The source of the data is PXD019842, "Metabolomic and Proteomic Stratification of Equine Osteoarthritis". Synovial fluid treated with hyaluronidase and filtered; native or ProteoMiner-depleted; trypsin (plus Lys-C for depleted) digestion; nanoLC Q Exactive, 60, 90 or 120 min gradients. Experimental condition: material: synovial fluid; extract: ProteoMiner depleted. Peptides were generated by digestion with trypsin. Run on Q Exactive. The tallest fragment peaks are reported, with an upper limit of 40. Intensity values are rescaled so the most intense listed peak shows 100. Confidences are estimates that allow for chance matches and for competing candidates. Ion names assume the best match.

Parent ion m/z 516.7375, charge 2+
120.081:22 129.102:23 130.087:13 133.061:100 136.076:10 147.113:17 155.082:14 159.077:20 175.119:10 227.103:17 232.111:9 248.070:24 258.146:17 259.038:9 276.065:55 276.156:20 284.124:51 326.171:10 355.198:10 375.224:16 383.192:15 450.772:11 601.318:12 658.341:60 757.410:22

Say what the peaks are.
147.113 -> y1+, 276.156 -> y2+, 375.224 -> y3+, 601.318 -> y5+, 658.341 -> y6+, 757.410 -> y7+, 276.065 -> b2+, 129.102 -> y1-H2O+, 130.087 -> y1-NH3+, 258.146 -> y2-H2O+, 248.070 -> a2+, 155.082 -> int. GP, 227.103 -> int. PE, 284.124 -> int. GPE, 326.171 -> int. PEV, 383.192 -> int. VGPE

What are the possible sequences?
  DC[Carbamidomethyl]VGPEVEK, probability 99%

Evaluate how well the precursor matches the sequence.
The calculated m/z is 516.7370, so the error is +1.1 ppm.

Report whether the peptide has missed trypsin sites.
It has none.